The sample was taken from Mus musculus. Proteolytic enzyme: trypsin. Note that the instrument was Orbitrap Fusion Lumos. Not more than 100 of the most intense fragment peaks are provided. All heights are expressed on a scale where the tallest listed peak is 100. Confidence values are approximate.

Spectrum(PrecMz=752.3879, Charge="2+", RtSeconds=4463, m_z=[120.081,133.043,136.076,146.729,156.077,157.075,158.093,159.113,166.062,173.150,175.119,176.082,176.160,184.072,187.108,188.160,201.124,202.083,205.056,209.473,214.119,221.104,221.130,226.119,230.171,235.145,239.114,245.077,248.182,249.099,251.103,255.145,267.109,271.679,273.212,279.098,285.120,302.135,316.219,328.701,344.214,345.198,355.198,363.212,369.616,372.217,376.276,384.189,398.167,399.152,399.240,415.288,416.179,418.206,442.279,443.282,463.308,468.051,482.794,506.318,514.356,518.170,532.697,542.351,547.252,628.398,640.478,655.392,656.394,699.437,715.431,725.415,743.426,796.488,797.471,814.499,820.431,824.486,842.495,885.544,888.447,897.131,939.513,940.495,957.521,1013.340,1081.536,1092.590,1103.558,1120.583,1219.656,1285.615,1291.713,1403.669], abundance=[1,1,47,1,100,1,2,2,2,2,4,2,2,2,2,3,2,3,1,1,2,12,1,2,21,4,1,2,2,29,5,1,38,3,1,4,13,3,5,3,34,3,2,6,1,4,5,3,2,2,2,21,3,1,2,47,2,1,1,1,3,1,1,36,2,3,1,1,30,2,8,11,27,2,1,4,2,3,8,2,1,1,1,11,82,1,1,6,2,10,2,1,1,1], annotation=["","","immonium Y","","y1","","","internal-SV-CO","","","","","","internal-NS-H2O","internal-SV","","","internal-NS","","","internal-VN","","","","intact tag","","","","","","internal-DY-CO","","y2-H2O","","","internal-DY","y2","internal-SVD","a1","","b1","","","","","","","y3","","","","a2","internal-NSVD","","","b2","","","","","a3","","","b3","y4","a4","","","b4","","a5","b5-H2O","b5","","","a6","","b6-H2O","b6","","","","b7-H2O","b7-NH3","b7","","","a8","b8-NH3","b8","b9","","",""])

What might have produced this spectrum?
(tmt)-NVVNSVDYVEH
Match probability: 99%

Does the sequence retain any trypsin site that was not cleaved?
None present.

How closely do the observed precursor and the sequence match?
m/z calculated: 752.3857. Resulting error: +2.9 ppm.

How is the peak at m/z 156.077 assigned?
m/z: 156.077 | Ion: y1 | Description: the last residue (H), charge 1+

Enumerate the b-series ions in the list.
b1, b2, b3, b4, b5, b6, b7, b8 and b9.